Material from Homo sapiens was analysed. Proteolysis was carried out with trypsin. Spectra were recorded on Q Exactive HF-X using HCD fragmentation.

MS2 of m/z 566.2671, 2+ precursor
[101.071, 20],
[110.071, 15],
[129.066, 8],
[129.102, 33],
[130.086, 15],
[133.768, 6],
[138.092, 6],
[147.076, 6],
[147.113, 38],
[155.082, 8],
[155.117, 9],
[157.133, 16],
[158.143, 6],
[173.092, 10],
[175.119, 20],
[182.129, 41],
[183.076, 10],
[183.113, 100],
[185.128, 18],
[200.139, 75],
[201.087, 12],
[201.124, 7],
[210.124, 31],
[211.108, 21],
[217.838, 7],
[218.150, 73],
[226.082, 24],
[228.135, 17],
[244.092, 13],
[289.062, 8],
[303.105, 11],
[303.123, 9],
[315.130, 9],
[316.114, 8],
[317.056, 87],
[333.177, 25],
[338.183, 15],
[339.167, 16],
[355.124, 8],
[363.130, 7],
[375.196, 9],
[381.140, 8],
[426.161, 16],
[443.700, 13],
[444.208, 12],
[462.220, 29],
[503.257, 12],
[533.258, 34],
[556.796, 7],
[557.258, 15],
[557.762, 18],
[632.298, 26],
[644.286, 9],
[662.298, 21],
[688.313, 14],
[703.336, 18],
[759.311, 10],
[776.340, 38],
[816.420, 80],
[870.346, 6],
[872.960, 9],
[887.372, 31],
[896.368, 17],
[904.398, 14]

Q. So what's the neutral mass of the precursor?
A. 1130.520 Da. Working: subtract the proton mass 1.00728 from the m/z, then multiply by 2.

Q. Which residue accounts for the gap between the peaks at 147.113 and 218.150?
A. The peaks are 71.037 apart, matching alanine (A) with residue mass 71.037.

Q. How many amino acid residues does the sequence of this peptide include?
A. 10 residues long.

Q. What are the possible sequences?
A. QVQNEAEDAK
Est. probability: 0.99

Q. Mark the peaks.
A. y1 at 147.113; y2 at 218.150; y3 at 333.177; y4 at 462.220; y5 at 533.258; y6 at 662.298; y7 at 776.340; y8 at 904.398; b2 at 228.135; y1-18 at 129.102; y1-17 at 130.086; y2-17 at 201.124; y4-18 at 444.208; y6-18 at 644.286; y7-17 at 759.311; y8-17 at 887.372; y8-18^2 at 443.700; b2-18 at 210.124; b2-17 at 211.108; b3-18 at 338.183; b3-17 at 339.167; b8-18 at 896.368; a1 at 101.071; a2 at 200.139; prec-18^2 at 557.258; internal-EA-28 at 173.092; internal-EA-18 at 183.076; internal-EA at 201.087; internal-NE-18 at 226.082; internal-NE at 244.092; internal-NEA at 315.130; internal-AED at 316.114; prec-18^2 iso1 at 557.762

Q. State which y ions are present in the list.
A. y1, y2, y3, y4, y5, y6, y7 and y8.

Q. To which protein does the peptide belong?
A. Isoform long of Serine protease inhibitor Kazal-type 5 (SPINK5, Q9NQ38-3), residues 918 to 927.

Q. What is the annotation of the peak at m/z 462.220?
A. Identity of m/z 462.220: y4 - the last 4 residues (EDAK), charge 1+.

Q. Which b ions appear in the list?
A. b2.